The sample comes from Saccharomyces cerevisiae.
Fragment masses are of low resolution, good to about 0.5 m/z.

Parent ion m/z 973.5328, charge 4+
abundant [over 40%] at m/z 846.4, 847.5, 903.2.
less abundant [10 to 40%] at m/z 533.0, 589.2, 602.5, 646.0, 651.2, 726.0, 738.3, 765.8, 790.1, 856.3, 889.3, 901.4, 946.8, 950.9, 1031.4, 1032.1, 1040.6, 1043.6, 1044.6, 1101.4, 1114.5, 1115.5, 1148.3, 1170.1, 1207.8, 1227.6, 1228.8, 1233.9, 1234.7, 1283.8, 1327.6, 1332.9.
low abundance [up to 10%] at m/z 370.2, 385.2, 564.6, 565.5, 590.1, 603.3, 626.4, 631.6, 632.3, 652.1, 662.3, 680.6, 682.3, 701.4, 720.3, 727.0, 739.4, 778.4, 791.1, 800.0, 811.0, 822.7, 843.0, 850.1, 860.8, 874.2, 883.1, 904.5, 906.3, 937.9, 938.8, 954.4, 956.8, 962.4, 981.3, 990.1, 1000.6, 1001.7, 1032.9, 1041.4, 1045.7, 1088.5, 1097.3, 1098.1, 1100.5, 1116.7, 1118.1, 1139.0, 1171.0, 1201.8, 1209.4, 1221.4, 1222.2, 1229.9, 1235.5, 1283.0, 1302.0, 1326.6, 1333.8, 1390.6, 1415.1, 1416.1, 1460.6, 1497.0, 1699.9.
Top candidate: (tmt)-FTNK(tmt)DIIC(cam)QIISSTITGDVVLAAAYSHELPR (almost certain)
Mods: a TMT 6/10/11-plex tag on the N-terminus, a TMT 6/10/11-plex tag on K4 and carbamidomethylation on C8 | Monoisotopic mass: 3890.1018 Da | Error: +0.1 ppm | Backbone bonds with an ion: 19 of 30 | From protein: Large ribosomal subunit protein uL18 (RPL5, P26321) | Residues: 55-85 | Protein's organism: Saccharomyces cerevisiae | Measured neutral mass: 3890.102 Da | Order not shown by the fragments: F1-D5, T16-V19, H27-E28, L29-R31
Peak labels:
  385.2 y(3)
  533.0 b(5)^2+
  589.2 b(6)^2+
  646.0 b(7)^2+
  651.2 y(5)
  720.3 y(6)-18
  726.0 b(8)^2+
  738.3 y(6)
  739.4 y(6) 13C
  790.1 b(9)^2+
  846.4 b(10)^2+
  850.1 y(16)^2+
  901.4 y(7)
  903.2 b(11)^2+
  946.8 b(12)^2+
  954.4 y(8)-18
  990.1 b(13)^2+
  1000.6 y(19)^2+
  1040.6 b(14)^2+
  1043.6 y(9)
  1044.6 y(9) 13C
  1097.3 b(15)^2+
  1100.5 y(21)^2+
  1114.5 y(10)
  1221.4 y(23)^2+
  1227.6 y(11)
  1326.6 y(12)
  1332.9 b(20)^2+